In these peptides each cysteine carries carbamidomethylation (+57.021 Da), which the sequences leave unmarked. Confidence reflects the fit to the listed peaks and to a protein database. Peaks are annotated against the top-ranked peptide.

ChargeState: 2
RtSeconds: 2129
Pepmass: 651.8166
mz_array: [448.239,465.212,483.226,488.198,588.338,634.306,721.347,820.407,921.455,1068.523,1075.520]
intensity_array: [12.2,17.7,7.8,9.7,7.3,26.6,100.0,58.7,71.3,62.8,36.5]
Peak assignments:
  448.239 y4
  634.306 y6 +GE
  820.407 y8 +VS
  921.455 y9 +T
  1068.523 y10 +F
  483.226 b4
  465.212 b4-H2O
Best hit: SFFTVSGEVDSK
Probability correct: 99%
Error: +3.6 ppm
Explained intensity: 63%
Backbone bonds with an ion: 5 of 11
Precursor neutral mass: 1301.619 Da
Order not shown by the fragments: S1-F2, V5-S6, G7-E8, V9-K12

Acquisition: Taxon: Arabidopsis thaliana. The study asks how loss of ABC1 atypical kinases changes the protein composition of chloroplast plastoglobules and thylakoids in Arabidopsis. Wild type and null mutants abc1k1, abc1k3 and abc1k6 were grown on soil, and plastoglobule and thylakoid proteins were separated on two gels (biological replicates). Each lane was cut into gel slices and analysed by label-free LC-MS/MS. Sample details: strain: Col-0; time: 2.5 weeks growth; medium: soil, 16 hour photoperiod. Proteins were proteolysed with trypsin. Spectra from Q Exactive.